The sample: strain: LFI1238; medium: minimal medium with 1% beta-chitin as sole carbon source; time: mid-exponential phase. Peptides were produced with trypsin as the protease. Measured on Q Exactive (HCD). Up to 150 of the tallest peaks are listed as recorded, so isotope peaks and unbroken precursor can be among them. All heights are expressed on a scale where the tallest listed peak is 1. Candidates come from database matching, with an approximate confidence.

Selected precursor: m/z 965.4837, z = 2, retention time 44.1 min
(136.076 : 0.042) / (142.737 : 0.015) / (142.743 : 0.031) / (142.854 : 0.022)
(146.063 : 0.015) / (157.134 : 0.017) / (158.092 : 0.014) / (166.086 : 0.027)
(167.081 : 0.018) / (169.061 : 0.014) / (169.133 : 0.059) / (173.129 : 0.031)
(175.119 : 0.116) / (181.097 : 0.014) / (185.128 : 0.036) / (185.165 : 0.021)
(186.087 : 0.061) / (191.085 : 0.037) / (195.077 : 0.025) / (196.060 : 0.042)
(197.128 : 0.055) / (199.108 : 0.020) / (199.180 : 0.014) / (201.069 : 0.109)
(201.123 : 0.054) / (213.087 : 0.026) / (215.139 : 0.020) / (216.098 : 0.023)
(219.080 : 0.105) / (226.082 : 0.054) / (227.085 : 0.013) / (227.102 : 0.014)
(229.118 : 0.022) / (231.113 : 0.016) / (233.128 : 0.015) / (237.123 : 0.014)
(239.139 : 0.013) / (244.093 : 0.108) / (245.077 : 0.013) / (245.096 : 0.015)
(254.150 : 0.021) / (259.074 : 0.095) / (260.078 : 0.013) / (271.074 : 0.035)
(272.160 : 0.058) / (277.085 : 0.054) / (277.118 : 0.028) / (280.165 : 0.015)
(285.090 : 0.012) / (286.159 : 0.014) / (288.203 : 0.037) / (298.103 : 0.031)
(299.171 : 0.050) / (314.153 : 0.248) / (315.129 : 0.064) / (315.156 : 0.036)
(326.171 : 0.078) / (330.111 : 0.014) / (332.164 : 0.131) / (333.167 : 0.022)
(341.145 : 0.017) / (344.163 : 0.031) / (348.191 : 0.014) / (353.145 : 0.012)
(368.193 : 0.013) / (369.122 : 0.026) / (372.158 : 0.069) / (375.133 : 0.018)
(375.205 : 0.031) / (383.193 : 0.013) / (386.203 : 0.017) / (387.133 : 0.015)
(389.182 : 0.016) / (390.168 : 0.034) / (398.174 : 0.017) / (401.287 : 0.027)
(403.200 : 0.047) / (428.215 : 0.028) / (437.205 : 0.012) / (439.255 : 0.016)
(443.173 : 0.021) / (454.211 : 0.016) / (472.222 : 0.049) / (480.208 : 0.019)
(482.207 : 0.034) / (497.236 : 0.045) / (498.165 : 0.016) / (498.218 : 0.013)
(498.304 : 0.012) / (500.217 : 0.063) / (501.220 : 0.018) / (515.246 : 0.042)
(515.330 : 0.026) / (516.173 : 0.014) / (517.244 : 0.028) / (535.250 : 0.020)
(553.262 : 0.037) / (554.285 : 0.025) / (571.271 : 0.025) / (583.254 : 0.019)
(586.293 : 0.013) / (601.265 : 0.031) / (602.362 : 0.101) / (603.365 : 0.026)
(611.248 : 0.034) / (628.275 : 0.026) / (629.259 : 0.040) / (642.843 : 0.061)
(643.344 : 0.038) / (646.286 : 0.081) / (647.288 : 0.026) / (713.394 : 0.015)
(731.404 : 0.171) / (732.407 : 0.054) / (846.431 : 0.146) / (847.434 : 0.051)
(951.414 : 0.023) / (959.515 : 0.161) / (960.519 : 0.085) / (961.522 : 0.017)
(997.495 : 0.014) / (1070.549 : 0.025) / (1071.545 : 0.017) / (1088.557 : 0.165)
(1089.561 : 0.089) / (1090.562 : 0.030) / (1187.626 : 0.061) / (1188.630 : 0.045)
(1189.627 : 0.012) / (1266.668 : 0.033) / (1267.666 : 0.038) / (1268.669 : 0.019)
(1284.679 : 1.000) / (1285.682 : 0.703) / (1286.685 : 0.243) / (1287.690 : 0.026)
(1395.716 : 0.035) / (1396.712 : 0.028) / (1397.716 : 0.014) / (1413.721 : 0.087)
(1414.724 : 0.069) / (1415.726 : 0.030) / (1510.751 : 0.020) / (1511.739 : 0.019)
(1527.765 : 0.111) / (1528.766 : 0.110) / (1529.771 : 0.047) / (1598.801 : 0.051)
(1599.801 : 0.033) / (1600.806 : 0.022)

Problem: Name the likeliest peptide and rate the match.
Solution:
* MSLANEPVELDESNLIR (confidence 99%)

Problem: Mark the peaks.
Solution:
  157.134 LA-CO internal
  158.092 y1-NH3
  169.133 PV-CO internal
  173.129 SL-CO internal
  175.119 y1
  185.128 LA internal
  186.087 AN internal
  191.085 a2
  197.128 PV internal
  199.108 EP-CO internal
  201.069 b2-H2O
  201.123 SL internal
  216.098 NE-CO internal
  219.080 b2
  226.082 NE-H2O internal
  227.085 NE-H2O internal M+1
  227.102 EP internal
  229.118 VE internal
  244.093 NE internal
  245.077 DE internal
  245.096 NE internal M+1
  254.150 SLA-H2O internal
  272.160 SLA internal
  288.203 y2
  299.171 LAN internal
  314.153 b3-H2O
  315.129 ANE internal
  315.156 b3-H2O M+1
  326.171 EPV internal
  332.164 b3
  333.167 b3 M+1
  341.145 NEP internal
  375.205 a4
  386.203 SLAN internal
  401.287 y3
  403.200 b4
  428.215 LANE internal
  439.255 PVEL internal
  498.304 y4-NH3
  500.217 b5-NH3
  501.220 b5-NH3 M+1
  515.330 y4
  517.244 b5
  554.285 PVELD internal
  602.362 y5
  603.365 y5 M+1
  628.275 b6-H2O
  629.259 b6-NH3
  642.843 y11++
  643.344 y11++ M+1
  646.286 b6
  647.288 b6 M+1
  713.394 y6-H2O
  731.404 y6
  732.407 y6 M+1
  846.431 y7
  847.434 y7 M+1
  959.515 y8
  960.519 y8 M+1
  961.522 y8 M+2
  1070.549 y9-H2O
  1071.545 y9-H2O M+1
  1088.557 y9
  1089.561 y9 M+1
  1090.562 y9 M+2
  1187.626 y10
  1188.630 y10 M+1
  1189.627 y10 M+2
  1266.668 y11-H2O
  1267.666 y11-H2O M+1
  1268.669 y11-H2O M+2
  1284.679 y11
  1285.682 y11 M+1
  1286.685 y11 M+2
  1287.690 y11 M+3
  1395.716 y12-H2O
  1396.712 y12-H2O M+1
  1397.716 y12-H2O M+2
  1413.721 y12
  1414.724 y12 M+1
  1415.726 y12 M+2
  1527.765 y13
  1528.766 y13 M+1
  1529.771 y13 M+2
  1598.801 y14
  1599.801 y14 M+1
  1600.806 y14 M+2

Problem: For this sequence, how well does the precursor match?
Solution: With a calculated m/z of 965.4829, the error comes to +0.8 ppm.

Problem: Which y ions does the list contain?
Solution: y1, y2, y3, y4, y5, y6, y7, y8, y9, y10, y11, y12, y13 and y14.